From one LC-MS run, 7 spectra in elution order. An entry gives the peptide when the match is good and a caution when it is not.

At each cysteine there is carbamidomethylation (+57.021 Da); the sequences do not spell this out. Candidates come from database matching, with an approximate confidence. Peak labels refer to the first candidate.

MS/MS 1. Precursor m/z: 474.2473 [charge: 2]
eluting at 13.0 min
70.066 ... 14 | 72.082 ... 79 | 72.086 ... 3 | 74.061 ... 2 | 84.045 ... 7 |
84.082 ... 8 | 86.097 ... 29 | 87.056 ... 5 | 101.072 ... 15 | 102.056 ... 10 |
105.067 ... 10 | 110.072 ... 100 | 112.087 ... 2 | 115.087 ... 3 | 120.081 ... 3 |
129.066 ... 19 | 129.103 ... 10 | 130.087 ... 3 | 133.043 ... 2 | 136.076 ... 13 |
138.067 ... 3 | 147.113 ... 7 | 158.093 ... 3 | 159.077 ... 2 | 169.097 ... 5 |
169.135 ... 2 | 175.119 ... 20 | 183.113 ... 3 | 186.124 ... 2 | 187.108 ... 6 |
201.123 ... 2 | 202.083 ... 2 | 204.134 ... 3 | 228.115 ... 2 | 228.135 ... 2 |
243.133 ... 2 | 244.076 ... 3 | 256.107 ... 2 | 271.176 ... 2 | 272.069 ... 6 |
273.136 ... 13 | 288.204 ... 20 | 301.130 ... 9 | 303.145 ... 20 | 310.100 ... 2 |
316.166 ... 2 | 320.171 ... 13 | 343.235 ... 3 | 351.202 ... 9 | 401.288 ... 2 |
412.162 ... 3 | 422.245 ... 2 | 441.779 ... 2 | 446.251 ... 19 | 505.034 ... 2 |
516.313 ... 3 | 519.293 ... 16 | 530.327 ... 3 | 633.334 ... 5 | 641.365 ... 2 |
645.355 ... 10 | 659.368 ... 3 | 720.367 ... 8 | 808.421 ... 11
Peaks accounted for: {"y1": 147.113, "y2": 204.134, "y3": 351.202, "y4": 422.245, "y5": 519.293, "y6": 633.334, "y7": 720.367, "b2": 129.066, "b3": 228.135, "y1-H2O": 129.103, "y1-NH3": 130.087, "y2-H2O": 186.124, "y2-NH3": 187.108, "a2": 101.072, "PAF internal": 316.166, "imm P": 70.066, "imm V": 72.082, "imm K-NH3": 84.082, "imm N": 87.056, "imm F": 120.081}
Match: GAVSNPAFGK
Estimated probability: 0.90
Calculated mass: 946.4872 Da
Matched intensity: 36%
Cleavages seen: 8 of 9
Order taken from the database: G1-A2

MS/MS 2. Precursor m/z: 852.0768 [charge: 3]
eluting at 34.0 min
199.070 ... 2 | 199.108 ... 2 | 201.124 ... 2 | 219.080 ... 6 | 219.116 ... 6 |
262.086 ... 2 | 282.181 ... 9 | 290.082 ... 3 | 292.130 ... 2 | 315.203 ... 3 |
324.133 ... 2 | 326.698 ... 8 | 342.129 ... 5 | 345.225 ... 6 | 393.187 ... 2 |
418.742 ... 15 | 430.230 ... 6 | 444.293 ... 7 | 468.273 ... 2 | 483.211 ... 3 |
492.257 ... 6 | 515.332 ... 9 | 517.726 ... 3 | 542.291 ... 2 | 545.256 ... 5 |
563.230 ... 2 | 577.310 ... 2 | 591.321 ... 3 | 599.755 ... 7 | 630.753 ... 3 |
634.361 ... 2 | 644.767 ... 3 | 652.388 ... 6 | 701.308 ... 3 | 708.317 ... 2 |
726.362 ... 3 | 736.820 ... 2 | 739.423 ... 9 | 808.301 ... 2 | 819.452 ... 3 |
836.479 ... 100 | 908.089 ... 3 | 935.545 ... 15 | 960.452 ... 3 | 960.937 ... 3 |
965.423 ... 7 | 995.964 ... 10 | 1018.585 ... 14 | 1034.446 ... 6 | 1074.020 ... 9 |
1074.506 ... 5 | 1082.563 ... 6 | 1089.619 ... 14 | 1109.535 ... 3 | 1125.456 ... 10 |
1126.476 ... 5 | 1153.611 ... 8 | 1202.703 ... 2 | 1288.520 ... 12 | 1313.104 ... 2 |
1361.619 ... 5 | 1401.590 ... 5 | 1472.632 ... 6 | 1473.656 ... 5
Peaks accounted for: {"y3": 345.225, "y4": 444.293, "y5": 515.332, "y6": 652.388, "y6++": 326.698, "y7": 739.423, "y8": 836.479, "y8++": 418.742, "y9": 935.545, "y9++": 468.273, "y10": 1082.563, "y11": 1153.611, "y11++": 577.310, "b3": 315.203, "b4": 430.230, "b5": 545.256, "b6": 708.317, "b8": 965.423, "b8++": 483.211, "b9": 1125.456, "b9++": 563.230, "b10": 1288.520, "b10++": 644.767, "b11": 1401.590, "b11++": 701.308, "b12": 1472.632, "b12++": 736.820, "y8-NH3": 819.452, "y10-CH4SO": 1018.585, "y11-CH4SO": 1089.619, "y12-CH4SO": 1202.703, "b2-NH3": 199.108, "AM[+15.9949] internal": 219.080, "EC-CO internal": 262.086, "EC internal": 290.082, "YQ internal": 292.130, "PSHA internal": 393.187, "PSHAV internal": 492.257, "PSHAVV internal": 591.321}
Match: KSVDDYQECYLAM[+15.9949]VPSHAVVAR
Estimated probability: 0.99
Calculated mass: 2553.1992 Da
Matched intensity: 75%
Cleavages seen: 16 of 21
Order taken from the database: K1-V3, Q7-E8, V20-R22

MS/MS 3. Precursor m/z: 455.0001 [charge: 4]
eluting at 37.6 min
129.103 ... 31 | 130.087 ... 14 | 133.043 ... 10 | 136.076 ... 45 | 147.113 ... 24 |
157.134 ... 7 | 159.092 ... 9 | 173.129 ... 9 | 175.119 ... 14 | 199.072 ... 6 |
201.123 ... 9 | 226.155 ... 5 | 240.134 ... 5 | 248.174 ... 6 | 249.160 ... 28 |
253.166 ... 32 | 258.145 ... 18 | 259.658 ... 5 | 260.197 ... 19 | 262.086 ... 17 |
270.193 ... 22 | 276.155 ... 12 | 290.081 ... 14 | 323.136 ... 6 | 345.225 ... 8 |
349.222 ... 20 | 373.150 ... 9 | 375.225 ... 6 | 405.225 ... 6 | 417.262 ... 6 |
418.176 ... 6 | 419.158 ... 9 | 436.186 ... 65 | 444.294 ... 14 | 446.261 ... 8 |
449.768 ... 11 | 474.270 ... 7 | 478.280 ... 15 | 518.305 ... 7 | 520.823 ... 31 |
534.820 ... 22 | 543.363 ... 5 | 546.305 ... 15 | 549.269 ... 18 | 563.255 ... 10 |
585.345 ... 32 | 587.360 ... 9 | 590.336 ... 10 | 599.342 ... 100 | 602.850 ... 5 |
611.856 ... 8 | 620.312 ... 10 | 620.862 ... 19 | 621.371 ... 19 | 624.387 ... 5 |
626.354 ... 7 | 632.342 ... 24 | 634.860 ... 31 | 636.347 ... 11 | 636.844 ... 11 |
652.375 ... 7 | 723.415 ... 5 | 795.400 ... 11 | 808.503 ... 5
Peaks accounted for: {"y1": 147.113, "y2": 276.155, "y3": 436.186, "y4": 549.269, "y5": 620.312, "y11++": 636.347, "b2": 270.193, "b3": 417.262, "b4": 546.305, "b7++": 449.768, "b8++": 478.280, "b9++": 534.820, "b10++": 599.342, "b11++": 634.860, "y1-H2O": 129.103, "y1-NH3": 130.087, "y2-H2O": 258.145, "y3-H2O": 418.176, "y3-NH3": 419.158, "b2-NH3": 253.166, "b10-H2O++": 590.336, "CE-CO internal": 262.086, "CE internal": 290.081, "PVRGLE internal": 652.375, "imm C(cam)": 133.043, "y11++ 13C": 636.844}
Match: LRFEPVRGLEAICEK
Estimated probability: 0.99
Calculated mass: 1815.9665 Da
Matched intensity: 54%
Cleavages seen: 11 of 14
Order taken from the database: L1-R2, P5-R7

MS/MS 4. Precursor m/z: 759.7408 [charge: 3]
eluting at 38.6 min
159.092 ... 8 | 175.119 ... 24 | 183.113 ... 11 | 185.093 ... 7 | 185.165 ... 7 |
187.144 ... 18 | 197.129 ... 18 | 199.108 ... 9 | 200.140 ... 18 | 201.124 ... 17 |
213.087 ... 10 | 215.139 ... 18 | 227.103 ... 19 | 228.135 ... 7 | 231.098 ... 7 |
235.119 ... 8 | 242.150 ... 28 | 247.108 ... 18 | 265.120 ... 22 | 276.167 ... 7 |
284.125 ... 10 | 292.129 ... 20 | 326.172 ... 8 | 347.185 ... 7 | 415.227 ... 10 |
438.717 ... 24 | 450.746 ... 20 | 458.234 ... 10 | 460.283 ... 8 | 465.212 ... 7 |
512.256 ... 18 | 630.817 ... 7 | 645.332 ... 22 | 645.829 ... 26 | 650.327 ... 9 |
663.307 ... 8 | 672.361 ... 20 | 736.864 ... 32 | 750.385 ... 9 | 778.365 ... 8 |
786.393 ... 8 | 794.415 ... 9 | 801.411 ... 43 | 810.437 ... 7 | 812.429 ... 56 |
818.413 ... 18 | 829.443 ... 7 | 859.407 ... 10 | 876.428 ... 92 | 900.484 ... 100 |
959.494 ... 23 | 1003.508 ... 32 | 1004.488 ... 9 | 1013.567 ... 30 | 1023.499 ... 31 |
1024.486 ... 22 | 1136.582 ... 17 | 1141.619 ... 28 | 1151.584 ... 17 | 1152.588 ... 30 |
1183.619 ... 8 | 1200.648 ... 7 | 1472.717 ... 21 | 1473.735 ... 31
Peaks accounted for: {"y4": 465.212, "y6": 650.327, "y8": 876.428, "y8++": 438.717, "y9": 1023.499, "y9++": 512.256, "y10": 1136.582, "b4": 415.227, "b7": 672.361, "b8": 801.411, "b9": 900.484, "b9++": 450.746, "b10": 1013.567, "b11": 1141.619, "y5-CH4SO": 458.234, "y8-CH4SO": 812.429, "y8-NH3": 859.407, "y9-CH4SO": 959.494, "y11-CH4SO": 1200.648, "y14-H2O++": 794.415, "b2-NH3": 199.108}
Match: KSQASGIEVIQLFPEKGNM[+15.9949]GK
Estimated probability: 0.99
Calculated mass: 2276.1835 Da
Matched intensity: 47%
Cleavages seen: 10 of 20
Order taken from the database: K1-A4, S5-I7, P14-E15, K16-G17, N18-K21

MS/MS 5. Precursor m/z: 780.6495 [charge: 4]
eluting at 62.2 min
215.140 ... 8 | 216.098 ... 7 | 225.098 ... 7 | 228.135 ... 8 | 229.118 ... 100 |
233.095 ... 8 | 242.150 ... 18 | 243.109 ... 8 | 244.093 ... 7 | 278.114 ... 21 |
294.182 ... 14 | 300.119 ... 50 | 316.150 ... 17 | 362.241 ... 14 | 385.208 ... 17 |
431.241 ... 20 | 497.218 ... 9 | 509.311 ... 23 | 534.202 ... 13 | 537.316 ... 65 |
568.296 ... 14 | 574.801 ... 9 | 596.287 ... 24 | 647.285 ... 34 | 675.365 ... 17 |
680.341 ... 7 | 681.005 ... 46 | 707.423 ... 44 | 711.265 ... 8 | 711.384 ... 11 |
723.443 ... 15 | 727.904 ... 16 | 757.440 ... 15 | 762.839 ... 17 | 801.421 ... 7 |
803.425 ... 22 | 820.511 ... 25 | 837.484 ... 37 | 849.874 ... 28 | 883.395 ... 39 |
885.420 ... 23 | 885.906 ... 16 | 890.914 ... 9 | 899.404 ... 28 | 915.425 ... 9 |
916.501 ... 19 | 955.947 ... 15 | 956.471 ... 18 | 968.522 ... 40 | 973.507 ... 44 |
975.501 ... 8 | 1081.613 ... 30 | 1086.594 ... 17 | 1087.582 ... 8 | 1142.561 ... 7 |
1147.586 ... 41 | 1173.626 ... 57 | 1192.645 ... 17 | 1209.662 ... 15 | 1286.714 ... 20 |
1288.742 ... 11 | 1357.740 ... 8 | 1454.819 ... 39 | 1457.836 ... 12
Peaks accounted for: {"y3": 362.241, "y4": 509.311, "y6": 723.443, "y7": 837.484, "y8": 968.522, "y9": 1081.613, "y10": 1209.662, "b4": 497.218, "b5": 596.287, "b8": 883.395, "b15++": 849.874, "b16++": 899.404, "b17++": 955.947, "y10-NH3": 1192.645, "b16-NH3++": 890.914, "a5": 568.296}
Match: LMDHVGTEPSMKEDQVIQLMNTIFSKK
Estimated probability: 0.90
Calculated mass: 3118.5501 Da
Matched intensity: 26%
Cleavages seen: 12 of 26
Order taken from the database: L1-H4, G6-E8, P9-Q15, T22-I23, S25-K27

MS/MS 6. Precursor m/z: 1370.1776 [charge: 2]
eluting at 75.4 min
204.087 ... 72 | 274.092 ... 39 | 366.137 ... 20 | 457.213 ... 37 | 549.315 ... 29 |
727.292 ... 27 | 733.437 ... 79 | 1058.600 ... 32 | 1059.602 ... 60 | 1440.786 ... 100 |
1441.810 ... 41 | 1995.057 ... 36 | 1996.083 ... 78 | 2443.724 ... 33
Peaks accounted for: {"y5": 549.315, "y7": 733.437, "y10": 1058.600, "y14": 1440.786, "b6-H2O": 727.292, "PIMD internal": 457.213}
Match: QCPIMDPAWEAPEGVPIDAIIFGGR
Estimated probability: 0.60
Next best: another sequence or form (0.40)

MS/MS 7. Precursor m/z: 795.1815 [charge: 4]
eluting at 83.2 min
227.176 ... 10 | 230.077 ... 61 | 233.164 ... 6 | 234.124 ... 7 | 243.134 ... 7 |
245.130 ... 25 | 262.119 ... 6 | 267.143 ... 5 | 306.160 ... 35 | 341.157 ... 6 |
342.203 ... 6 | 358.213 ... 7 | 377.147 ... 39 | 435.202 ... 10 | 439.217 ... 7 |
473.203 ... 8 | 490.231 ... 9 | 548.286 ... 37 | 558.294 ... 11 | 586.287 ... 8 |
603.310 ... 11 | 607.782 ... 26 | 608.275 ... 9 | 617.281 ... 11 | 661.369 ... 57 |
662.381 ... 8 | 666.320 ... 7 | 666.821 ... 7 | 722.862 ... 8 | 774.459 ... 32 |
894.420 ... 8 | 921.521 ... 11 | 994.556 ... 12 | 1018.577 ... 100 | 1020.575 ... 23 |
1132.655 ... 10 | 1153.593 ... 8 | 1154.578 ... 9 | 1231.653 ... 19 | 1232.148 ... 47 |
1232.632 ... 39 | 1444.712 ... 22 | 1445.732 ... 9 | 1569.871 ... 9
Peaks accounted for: {"y2": 306.160, "y3": 435.202, "y4": 548.286, "y5": 661.369, "y6": 774.459, "y7": 921.521, "y8": 1018.577, "y13": 1569.871, "y21++": 1231.653, "b2": 227.176, "b3": 342.203, "b5": 603.310, "b4-NH3": 439.217, "b5-NH3": 586.287, "DN internal": 230.077, "NF-CO internal": 234.124, "IE internal": 243.134, "PF internal": 245.130, "NF internal": 262.119, "FIP internal": 358.213, "DNF internal": 377.147, "LDNF internal": 490.231, "y21++ 13C": 1232.148}
Match: LLDNFIPGWLNHGMHTTVLPFILIEMR
Estimated probability: 0.90
Calculated mass: 3176.6667 Da
Matched intensity: 69%
Cleavages seen: 12 of 26
Order taken from the database: N4-F5, P7-M14, H15-L19, M26-R27

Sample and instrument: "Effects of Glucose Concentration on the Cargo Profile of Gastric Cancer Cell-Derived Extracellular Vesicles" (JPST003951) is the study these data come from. Sample: Mus musculus. Enzyme: trypsin. MS/MS acquired on Q Exactive.